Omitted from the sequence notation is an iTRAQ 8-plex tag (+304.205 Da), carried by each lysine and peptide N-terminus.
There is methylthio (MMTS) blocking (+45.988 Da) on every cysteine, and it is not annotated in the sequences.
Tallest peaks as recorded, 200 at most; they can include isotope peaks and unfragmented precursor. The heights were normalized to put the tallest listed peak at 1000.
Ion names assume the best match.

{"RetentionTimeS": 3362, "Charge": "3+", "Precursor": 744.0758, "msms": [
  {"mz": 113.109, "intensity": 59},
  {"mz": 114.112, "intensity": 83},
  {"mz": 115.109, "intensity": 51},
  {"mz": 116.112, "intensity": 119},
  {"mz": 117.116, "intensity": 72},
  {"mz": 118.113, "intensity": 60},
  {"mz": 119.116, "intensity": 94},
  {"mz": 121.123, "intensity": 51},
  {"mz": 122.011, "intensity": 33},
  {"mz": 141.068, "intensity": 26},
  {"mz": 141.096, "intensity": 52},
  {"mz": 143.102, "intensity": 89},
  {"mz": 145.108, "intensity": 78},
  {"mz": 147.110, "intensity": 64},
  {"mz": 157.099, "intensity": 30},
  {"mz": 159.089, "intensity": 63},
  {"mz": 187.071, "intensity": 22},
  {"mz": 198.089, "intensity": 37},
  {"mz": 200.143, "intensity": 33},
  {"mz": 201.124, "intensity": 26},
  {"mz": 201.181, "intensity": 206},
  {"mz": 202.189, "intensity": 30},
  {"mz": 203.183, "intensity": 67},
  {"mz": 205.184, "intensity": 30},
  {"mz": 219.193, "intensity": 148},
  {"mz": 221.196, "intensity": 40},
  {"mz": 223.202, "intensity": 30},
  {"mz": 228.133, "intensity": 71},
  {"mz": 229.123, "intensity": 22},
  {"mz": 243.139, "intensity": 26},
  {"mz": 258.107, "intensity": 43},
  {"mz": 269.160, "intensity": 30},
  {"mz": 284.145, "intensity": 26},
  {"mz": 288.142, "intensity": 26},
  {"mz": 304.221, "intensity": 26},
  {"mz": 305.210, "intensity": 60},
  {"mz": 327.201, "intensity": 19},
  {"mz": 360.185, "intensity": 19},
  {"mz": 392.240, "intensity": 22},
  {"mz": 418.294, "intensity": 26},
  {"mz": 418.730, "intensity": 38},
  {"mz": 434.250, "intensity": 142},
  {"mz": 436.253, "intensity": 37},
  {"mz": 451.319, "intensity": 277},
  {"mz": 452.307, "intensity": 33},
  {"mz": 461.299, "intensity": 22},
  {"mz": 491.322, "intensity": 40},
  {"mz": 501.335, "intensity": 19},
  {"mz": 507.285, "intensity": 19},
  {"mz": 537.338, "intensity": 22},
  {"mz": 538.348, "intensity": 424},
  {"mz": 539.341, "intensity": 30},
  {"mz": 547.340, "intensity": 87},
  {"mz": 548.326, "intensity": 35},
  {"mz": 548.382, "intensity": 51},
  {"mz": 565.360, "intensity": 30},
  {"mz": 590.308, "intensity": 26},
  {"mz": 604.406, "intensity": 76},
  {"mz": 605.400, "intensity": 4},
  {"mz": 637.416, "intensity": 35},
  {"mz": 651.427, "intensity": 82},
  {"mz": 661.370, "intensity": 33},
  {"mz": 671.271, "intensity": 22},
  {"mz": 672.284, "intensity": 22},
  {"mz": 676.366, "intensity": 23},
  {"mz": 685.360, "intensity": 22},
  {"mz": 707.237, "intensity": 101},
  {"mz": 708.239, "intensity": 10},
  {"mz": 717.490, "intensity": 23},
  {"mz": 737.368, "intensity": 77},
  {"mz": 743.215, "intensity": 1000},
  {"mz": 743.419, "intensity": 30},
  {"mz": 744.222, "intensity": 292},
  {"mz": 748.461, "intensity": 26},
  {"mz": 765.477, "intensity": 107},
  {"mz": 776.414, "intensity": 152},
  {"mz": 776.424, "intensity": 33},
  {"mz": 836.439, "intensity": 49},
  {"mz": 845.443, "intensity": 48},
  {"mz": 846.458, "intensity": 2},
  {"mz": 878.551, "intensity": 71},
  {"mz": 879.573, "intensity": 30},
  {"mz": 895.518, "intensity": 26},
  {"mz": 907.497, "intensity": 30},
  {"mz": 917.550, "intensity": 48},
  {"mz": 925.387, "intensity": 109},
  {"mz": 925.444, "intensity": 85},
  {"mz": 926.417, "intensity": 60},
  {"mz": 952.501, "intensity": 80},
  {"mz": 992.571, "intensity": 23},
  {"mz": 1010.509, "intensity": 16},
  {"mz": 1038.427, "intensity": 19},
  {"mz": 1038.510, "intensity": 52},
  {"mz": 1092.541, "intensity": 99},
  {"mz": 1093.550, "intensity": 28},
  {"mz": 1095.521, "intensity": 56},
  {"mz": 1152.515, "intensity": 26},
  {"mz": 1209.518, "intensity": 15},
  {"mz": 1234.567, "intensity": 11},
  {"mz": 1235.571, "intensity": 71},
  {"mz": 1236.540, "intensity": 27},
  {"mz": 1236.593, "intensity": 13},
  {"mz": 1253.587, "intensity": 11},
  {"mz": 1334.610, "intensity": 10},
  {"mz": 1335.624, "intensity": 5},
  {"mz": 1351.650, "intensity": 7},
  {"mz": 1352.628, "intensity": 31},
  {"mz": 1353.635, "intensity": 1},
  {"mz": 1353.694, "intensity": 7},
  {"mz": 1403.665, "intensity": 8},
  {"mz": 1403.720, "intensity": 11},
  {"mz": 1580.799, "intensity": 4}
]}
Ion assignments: y(2) 538.348, y(1) 451.319, b(4) 776.414, b(1) 434.250, tag reporter 116.112, b(5) 925.387, y(4) 765.477, tag reporter 119.116, b(2) 547.340, tag reporter 114.112, y(3) 651.427, tag reporter 117.116, b(9)-18 1235.571, internal IGG 228.133, y(5) 878.551, tag reporter 118.113, tag ion 305.210, tag reporter 113.109, b(7) 1095.521, b(6) 1038.510, tag reporter 121.123, tag reporter 115.109, b(3) 661.370, b(10) 1352.628, b(9)-17 1236.540, y(4)-17 748.461, b(8) 1152.515, internal VLN 327.201, b(9) 1253.587, b(10)-18 1334.610, b(10)-18 M+1 1335.624, b(10) M+1 1353.635
Proposed peptides: {"EINDCIGGTVLNISK": 0.99}
Chemical formula: C81[13C]14H164N24[15N]2O30S2; Monoisotopic mass: 2229.1958 Da; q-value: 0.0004; Protein match: Ribosomal L1 domain-containing protein 1 (RSL1D1, O76021); Stretches of unproven order: none

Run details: Taxon: Homo sapiens. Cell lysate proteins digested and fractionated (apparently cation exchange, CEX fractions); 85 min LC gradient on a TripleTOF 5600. The sample: strain: Calu-3; material: cells. The digest was prepared with trypsin. The data come from TripleTOF 5600.